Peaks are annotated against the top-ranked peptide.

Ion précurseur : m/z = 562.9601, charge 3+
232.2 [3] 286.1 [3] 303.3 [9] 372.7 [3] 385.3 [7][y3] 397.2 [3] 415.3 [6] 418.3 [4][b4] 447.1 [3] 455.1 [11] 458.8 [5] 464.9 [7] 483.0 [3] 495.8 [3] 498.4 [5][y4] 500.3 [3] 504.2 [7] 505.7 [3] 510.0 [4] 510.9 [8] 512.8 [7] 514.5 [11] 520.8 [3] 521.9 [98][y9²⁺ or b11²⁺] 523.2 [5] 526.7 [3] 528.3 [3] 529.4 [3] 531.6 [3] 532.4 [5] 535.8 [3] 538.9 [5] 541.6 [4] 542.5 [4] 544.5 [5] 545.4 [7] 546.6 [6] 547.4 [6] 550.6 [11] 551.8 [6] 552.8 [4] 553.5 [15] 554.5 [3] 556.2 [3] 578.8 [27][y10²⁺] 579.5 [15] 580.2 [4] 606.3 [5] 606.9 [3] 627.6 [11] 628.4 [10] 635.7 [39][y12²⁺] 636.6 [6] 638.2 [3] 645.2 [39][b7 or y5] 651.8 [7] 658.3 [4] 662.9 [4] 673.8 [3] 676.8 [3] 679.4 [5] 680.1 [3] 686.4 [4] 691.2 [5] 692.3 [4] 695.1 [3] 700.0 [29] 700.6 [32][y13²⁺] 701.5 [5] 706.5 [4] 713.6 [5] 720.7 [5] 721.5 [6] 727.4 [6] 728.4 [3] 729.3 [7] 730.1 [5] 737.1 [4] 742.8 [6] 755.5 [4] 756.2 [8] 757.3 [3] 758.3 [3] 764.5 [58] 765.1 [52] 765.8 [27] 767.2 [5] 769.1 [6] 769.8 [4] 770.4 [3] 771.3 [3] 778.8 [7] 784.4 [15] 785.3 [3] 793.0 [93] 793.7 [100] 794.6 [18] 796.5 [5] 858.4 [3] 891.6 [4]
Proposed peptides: {"ATNMGGIPN(deam)GQFILPR": "90%"}
Mods: deamidation on N9
Molecular formula: C74H119N21O22S
Explained intensity: 23%
Bond coverage: 5 of 15
Neutral mass: 1685.858 Da
Residues the ladder does not order: A1-N3, I7-F12, L14-R16

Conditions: The study's record names Bathymodiolus thermophilus and Bathymodiolus azoricus. The peptides come from proteins digested with trypsin. The fragment scans are low resolution (about ±0.5 m/z).